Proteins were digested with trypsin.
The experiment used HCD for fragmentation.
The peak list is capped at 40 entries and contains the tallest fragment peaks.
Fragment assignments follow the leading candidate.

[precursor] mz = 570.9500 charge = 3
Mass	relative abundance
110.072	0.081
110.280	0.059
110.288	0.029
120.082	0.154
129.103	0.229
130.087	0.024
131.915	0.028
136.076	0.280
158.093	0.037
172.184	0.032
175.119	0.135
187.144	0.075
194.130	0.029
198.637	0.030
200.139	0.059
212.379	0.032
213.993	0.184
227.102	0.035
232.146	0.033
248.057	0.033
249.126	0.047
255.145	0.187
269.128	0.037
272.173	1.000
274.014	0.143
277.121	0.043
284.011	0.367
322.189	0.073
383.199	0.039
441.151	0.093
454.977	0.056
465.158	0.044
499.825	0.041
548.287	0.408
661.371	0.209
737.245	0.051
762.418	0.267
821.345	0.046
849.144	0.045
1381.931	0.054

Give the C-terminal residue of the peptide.
Arginine, i.e. R.

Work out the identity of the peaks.
175.12 (y1); 272.17 (y2); 548.29 (y4); 661.37 (y5); 762.42 (y6); 158.09 (y1-NH3); 255.15 (y2-NH3); 383.20 (y3-H2O); 227.10 (b2-NH3); 249.13 (int(FE-CO)); 277.12 (int(FE)); 110.07 (immonium H); 120.08 (immonium F); 136.08 (immonium Y)

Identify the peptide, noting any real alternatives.
KDYHNYQTLFEPR
Certainty: 99%

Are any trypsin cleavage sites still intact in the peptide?
Yes, 1; the enzyme did not cut after K1.

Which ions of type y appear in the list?
y1, y2, y4, y5 and y6.

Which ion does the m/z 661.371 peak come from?
m/z 661.371 = y5; the last 5 residues (LFEPR), charge 1+.

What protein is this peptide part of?
FMR1-interacting protein NUFIP1 (NUFIP1, Q9UHK0), residues 436 to 448.